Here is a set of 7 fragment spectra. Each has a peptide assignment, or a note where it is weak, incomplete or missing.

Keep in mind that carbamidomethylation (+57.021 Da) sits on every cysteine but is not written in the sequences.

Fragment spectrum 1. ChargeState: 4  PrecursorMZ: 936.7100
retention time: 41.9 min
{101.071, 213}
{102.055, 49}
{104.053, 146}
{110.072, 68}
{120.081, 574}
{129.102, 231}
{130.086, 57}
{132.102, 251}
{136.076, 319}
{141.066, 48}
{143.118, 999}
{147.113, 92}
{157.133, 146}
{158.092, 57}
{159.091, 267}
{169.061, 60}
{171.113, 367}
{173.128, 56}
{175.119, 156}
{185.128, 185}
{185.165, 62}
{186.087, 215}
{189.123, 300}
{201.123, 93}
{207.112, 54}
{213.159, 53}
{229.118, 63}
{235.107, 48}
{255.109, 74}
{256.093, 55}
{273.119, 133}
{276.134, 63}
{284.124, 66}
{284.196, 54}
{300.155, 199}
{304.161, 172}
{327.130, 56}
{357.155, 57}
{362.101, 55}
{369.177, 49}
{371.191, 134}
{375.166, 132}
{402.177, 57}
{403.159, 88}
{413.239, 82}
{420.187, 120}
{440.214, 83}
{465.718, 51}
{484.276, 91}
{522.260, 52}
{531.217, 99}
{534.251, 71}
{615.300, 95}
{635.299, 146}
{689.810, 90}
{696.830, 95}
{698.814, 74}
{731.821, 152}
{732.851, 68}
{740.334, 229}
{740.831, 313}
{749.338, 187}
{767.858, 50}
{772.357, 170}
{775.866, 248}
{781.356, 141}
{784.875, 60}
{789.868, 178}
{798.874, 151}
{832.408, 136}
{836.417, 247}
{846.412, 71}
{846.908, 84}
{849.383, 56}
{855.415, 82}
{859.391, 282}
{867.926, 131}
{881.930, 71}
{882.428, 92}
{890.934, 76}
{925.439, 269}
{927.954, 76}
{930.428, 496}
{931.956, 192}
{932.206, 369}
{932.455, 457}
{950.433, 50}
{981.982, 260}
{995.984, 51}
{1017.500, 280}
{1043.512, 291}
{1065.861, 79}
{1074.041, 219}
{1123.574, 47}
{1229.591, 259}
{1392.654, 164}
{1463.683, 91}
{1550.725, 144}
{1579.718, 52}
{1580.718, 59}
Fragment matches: y1 +R at 175.12; y2 +E at 304.16; y4 +TE at 534.25; y5 +T at 635.30; y6 +H at 772.36; y7 +S at 859.39; y8 +A at 930.43; y8++ at 465.72; y9 +I at 1043.51; y9++ at 522.26; y10 +W at 1229.59; y10++ at 615.30; y11 +Y at 1392.65; y11++ at 696.83; y12 +A at 1463.68; y13 +S at 1550.73; y13++ at 775.87; y14++ +L at 832.41; y15++ +A at 867.93; y16++ +D at 925.44; y17++ +L at 981.98; y18++ +A at 1017.50; y19++ +I at 1074.04; y20++ +V at 1123.57; y29+++ at 1065.86; b2 +QG at 186.09; b3 +S at 273.12; b4 +F at 420.19; b13++ at 698.81; b14++ +T at 749.34; b15++ +V at 798.87; b16++ +I at 855.42; b17++ +A at 890.93; b2-NH3 at 169.06; b3-H2O at 255.11; b3-NH3 at 256.09; b4-H2O at 402.18; b4-NH3 at 403.16; b5-NH3 at 531.22; b13-H2O++ at 689.81; b14-H2O++ at 740.33; b14-NH3++ at 740.83; b15-NH3 at 1579.72; b15-H2O++ at 789.87; b16-H2O++ at 846.41; b16-NH3++ at 846.91; b17-H2O++ at 881.93; b17-NH3++ at 882.43; b19-H2O++ at 995.98; a1 at 101.07; a2 at 158.09; precursor-H2O++++ at 931.96; precursor-NH3++++ at 932.21; IA-CO internal at 157.13; TV-CO internal at 173.13; IA internal at 185.13; VI-CO internal at 185.17; TV internal at 201.12; SF-CO internal at 207.11; VI internal at 213.16; LD internal at 229.12; SF internal at 235.11; FQ internal at 276.13; VIA internal at 284.20; ALD internal at 300.16; ALDA internal at 371.19; IALD internal at 413.24; immonium E at 102.06; immonium H at 110.07; immonium F at 120.08; immonium Y at 136.08; immonium W at 159.09; precursor-NH3++++ M+1 at 932.46; b15-NH3 M+1 at 1580.72
Possible identities: {"QGSFQGGFRSTQDTVIALDALSAYWIASHTTEER selected as M+1": "fairly confident"}

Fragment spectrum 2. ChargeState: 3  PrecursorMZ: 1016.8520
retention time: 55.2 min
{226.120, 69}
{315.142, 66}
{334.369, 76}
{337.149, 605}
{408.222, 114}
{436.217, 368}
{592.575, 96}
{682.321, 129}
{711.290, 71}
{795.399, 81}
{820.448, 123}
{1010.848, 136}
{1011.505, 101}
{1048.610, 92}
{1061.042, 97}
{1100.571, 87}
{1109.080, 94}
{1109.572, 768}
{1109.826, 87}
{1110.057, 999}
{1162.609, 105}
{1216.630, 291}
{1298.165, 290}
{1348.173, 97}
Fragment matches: y7 at 820.45; y10 +N[+0.9840]QV at 1162.61; y18++ at 1061.04; y19++ +P at 1109.57; y21++ +TL at 1216.63; y22++ +Y at 1298.17; y19-H2O++ at 1100.57; b3-H2O at 337.15; b4-H2O at 436.22; precursor-H2O+++ at 1010.85; PQ internal at 226.12
Possible identities: {"EPQVYTLPPSREEMTKN[+0.9840]QVSLTCLVK": "tentative", "EPQVYTLPPSREEMTKNQ[+0.9840]VSLTCLVK": "doubtful"}
Positional isomers that this scan does not fully resolve.

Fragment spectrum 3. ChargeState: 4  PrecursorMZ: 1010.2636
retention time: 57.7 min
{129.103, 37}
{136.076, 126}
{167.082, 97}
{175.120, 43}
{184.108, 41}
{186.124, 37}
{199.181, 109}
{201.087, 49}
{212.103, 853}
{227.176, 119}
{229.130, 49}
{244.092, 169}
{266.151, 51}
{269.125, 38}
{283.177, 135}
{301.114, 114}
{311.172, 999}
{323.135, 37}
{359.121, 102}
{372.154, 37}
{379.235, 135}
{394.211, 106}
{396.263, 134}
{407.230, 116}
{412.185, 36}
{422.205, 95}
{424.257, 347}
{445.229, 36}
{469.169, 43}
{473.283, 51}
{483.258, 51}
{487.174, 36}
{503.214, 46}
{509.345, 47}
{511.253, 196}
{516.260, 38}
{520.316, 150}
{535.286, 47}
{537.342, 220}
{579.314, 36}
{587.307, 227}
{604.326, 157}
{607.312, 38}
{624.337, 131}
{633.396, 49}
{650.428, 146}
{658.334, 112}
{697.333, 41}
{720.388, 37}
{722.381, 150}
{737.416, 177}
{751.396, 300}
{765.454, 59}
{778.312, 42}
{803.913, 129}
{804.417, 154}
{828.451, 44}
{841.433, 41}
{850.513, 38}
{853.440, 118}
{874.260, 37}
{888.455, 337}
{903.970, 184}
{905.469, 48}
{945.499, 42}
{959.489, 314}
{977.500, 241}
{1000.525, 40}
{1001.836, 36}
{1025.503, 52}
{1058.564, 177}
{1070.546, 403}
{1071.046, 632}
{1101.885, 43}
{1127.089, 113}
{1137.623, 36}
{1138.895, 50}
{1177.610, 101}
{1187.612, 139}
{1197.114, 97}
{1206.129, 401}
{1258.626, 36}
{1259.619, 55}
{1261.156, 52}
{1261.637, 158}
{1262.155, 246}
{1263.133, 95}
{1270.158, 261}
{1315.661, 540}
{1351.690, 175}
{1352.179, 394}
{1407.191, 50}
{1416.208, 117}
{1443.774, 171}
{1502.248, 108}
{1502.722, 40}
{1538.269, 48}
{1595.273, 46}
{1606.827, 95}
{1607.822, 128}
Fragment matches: y1 +R at 175.12; y4 +NAL at 473.28; y5 +M at 604.33; y6 +F at 751.40; y7 +H at 888.46; y8 +A at 959.49; y9 +V at 1058.56; y10 +E at 1187.61; y11 +A at 1258.63; y12 +G at 1315.66; y12++ at 658.33; y13 +K at 1443.77; y13++ at 722.38; y14 +Y at 1606.83; y14++ at 803.91; y15++ +V at 853.44; y16++ +T at 903.97; y17++ +F at 977.50; y18++ +W at 1070.55; y19++ +I at 1127.09; y20++ +T at 1177.61; y21++ +G at 1206.13; y21+++ at 804.42; y22++ +Q at 1270.16; y23++ +Y at 1351.69; y30+++ at 1138.90; b2 +AE at 201.09; b4 +PN at 412.19; b5 +V at 511.25; b6 +L at 624.34; b7 +L at 737.42; b8 +L at 850.51; y5-NH3 at 587.31; y21-H2O++ at 1197.11; y22-H2O++ at 1261.16; y22-NH3++ at 1261.64; y24-NH3++ at 1407.19; b6-NH3 at 607.31; b7-NH3 at 720.39; a5 at 483.26; PN-CO internal at 184.11; KG internal at 186.12; LL-CO internal at 199.18; PN internal at 212.10; LL internal at 227.18; DQ internal at 244.09; GDQ internal at 301.11; PNV internal at 311.17; DAGD internal at 359.12; AGDQ internal at 372.15; PNVL internal at 424.26; PNVLL internal at 537.34; PNVLLL internal at 650.43; immonium Y at 136.08; y18++ M+1 at 1071.05; y14 M+1 at 1607.82
Possible identities: {"AEPNVLLLDAGDQYQGTIWFTVYKGAEVAHFMNALR": "confident"}

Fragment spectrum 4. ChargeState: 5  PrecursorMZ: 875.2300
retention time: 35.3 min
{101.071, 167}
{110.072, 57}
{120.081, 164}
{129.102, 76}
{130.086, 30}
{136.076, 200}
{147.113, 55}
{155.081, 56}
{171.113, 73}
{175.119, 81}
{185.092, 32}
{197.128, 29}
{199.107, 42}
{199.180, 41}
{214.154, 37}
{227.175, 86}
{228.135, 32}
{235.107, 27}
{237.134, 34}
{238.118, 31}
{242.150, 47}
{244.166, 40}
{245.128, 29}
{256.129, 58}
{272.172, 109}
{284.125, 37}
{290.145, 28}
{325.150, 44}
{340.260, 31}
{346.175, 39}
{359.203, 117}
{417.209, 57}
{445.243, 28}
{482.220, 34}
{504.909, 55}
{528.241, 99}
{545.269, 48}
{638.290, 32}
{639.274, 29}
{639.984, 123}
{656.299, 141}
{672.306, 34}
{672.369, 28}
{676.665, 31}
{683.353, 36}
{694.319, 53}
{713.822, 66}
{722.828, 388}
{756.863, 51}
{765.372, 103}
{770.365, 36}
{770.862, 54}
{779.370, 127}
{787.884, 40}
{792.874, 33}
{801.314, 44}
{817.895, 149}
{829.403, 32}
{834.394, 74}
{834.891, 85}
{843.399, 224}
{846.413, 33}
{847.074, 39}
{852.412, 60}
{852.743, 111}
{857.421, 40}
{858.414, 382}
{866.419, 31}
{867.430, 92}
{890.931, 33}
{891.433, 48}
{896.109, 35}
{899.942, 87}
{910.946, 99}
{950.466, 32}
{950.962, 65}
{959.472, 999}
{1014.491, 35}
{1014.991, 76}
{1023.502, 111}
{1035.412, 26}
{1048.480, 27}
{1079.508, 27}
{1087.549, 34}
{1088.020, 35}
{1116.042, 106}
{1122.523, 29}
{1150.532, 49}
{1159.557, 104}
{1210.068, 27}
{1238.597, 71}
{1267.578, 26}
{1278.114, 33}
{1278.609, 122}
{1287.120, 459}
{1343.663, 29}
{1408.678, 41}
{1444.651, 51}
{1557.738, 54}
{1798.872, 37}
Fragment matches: y1 +R at 175.12; y5 at 672.37; y13++ at 817.90; y14++ +V at 867.43; y15++ +S at 910.95; y16++ +P at 959.47; y16+++ at 639.98; y17++ +Q at 1023.50; y19++ +GQ at 1116.04; y20++ +S at 1159.56; y22++ +GT at 1238.60; y23++ +P at 1287.12; y23+++ at 858.41; y24++ +L at 1343.66; y24+++ at 896.11; b2 +TP at 199.11; b3 +F at 346.18; b4 +V at 445.24; b6 +TH at 683.35; b13++ at 694.32; b14 +G at 1444.65; b14++ at 722.83; b15 +I at 1557.74; b15++ at 779.37; b16++ +Q at 843.40; b17 +L at 1798.87; b17++ at 899.94; y16-H2O++ at 950.47; y16-NH3++ at 950.96; y17-H2O++ at 1014.49; y17-NH3++ at 1014.99; y23-H2O++ at 1278.11; y23-NH3++ at 1278.61; b14-H2O++ at 713.82; b15-H2O++ at 770.37; b15-NH3++ at 770.86; b16-H2O++ at 834.39; b16-NH3++ at 834.89; b17-H2O++ at 890.93; b17-NH3++ at 891.43; a2 at 171.11; PG internal at 155.08; PS internal at 185.09; IQ-CO internal at 214.15; PGT-H2O internal at 238.12; IQ internal at 242.15; PF internal at 245.13; PGT internal at 256.13; PGTSGQ internal at 528.24; immonium Q at 101.07; immonium H at 110.07; immonium F at 120.08; immonium Y at 136.08
Possible identities: {"TPFVTHPGYDTGNGIQLPGTSGQQPSVGQQMIFEEHGFRR selected as M+1": "fairly confident"}

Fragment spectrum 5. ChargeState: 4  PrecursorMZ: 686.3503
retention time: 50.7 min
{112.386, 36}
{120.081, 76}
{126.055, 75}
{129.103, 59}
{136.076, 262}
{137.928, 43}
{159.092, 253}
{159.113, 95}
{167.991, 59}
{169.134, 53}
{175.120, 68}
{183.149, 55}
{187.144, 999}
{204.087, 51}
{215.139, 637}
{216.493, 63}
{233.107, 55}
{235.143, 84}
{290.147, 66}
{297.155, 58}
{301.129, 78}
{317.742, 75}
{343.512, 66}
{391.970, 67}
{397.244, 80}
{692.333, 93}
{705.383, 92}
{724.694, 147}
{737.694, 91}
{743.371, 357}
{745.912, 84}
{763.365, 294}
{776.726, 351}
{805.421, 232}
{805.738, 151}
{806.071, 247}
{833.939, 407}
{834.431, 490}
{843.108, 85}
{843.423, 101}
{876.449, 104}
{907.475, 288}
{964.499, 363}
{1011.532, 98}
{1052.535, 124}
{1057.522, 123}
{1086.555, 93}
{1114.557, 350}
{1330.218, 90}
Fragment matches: y1 +R at 175.12; y6 at 692.33; y7 +A at 763.37; y8 +I at 876.45; y14++ at 805.42; y15++ +G at 833.94; y16++ +F at 907.48; y17++ +N at 964.50; y18++ +W at 1057.52; y20++ +GG at 1114.56; y20+++ at 743.37; y23+++ +LSV at 843.11; b2 +TL at 215.14; b4-H2O at 397.24; a2 at 187.14; WN internal at 301.13; immonium F at 120.08; immonium W at 159.09
Possible identities: {"TLLSVGGWNFGSQRFSKIASNTQSR selected as M+1": "fairly confident"}

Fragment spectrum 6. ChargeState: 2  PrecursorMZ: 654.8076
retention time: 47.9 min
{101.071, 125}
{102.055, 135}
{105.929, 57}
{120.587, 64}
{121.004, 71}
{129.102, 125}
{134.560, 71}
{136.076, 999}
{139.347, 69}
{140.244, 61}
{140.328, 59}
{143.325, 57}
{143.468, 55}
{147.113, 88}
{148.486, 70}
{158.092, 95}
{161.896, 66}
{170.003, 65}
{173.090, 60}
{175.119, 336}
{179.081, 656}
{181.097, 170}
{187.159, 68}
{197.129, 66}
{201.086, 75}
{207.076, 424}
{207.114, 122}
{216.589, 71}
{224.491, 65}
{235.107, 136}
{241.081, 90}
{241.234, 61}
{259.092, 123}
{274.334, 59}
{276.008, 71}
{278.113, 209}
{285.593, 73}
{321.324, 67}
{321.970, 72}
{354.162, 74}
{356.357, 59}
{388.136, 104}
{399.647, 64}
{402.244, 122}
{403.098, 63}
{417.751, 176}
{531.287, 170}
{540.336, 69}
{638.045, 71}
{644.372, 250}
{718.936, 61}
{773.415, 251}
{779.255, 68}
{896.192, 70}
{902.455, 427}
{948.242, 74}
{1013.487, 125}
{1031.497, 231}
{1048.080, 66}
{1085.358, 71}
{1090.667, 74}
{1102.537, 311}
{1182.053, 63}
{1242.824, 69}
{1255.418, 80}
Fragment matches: y1 +R at 175.12; y3 +QV at 402.24; y4 +E at 531.29; y5 +L at 644.37; y6 +E at 773.42; y7 +E at 902.46; y8 +E at 1031.50; y9 +A at 1102.54; b1 +[+43.0058]-Y at 207.08; b2 +A at 278.11; y1-NH3 at 158.09; y8-H2O at 1013.49; a1 at 179.08; AE-CO internal at 173.09; AE internal at 201.09; EE-H2O internal at 241.08; EE internal at 259.09; EEE internal at 388.14; immonium Q at 101.07; immonium E at 102.06; immonium Y at 136.08
Possible identities: {"[+43.0058]-YAEEELEQVR": "confident"}

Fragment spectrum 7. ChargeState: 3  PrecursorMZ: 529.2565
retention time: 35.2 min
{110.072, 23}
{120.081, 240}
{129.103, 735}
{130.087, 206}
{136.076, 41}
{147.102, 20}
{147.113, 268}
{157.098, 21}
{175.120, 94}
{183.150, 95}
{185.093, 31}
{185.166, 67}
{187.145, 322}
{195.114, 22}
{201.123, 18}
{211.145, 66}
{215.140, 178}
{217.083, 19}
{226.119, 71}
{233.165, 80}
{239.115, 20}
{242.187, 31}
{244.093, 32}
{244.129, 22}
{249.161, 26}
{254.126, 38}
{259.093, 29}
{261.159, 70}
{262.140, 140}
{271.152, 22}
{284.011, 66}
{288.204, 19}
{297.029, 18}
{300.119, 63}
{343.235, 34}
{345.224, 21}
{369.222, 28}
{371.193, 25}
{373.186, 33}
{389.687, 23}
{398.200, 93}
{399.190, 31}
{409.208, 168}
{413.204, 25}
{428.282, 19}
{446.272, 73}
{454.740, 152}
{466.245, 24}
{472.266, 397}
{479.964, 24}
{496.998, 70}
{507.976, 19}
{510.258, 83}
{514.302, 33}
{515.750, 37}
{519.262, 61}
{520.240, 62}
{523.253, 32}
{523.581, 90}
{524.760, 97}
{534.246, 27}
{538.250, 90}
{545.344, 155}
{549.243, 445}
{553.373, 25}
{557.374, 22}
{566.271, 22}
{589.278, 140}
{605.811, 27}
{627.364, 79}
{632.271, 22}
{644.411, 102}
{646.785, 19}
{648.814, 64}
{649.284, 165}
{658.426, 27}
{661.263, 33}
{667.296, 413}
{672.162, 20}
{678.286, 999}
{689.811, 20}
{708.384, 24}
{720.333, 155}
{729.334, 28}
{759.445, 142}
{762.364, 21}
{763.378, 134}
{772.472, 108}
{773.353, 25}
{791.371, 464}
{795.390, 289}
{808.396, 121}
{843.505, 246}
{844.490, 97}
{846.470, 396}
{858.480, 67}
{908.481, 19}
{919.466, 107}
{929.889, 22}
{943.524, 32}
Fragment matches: y1 +K at 147.11; y2 +D at 262.14; y3 +F at 409.21; y4 +E at 538.25; y5 +E at 667.30; y6 +K at 795.39; y6++ at 398.20; y7 +I at 908.48; y7++ at 454.74; y8++ +E at 519.26; b2 +NR at 271.15; b4 +YD at 549.24; b5 +E at 678.29; b6 +I at 791.37; b7 +K at 919.47; b8++ +E at 524.76; b9++ +E at 589.28; b11++ +FD at 720.33; y1-H2O at 129.10; y1-NH3 at 130.09; y2-H2O at 244.13; y4-H2O at 520.24; y5-H2O at 649.28; y6-NH3++ at 389.69; y8-H2O++ at 510.26; b2-NH3 at 254.13; b5-NH3 at 661.26; b6-H2O at 773.35; b8-H2O++ at 515.75; a6 at 763.38; precursor-H2O+++ at 523.25; precursor-NH3+++ at 523.58; IK internal at 242.19; EE internal at 259.09; immonium F at 120.08; immonium Y at 136.08
Possible identities: {"NRYDEIKEEFDK": "confident"}

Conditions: Sample origin: Homo sapiens. Protein cleavage by trypsin. Tandem mass spectra were obtained by HCD.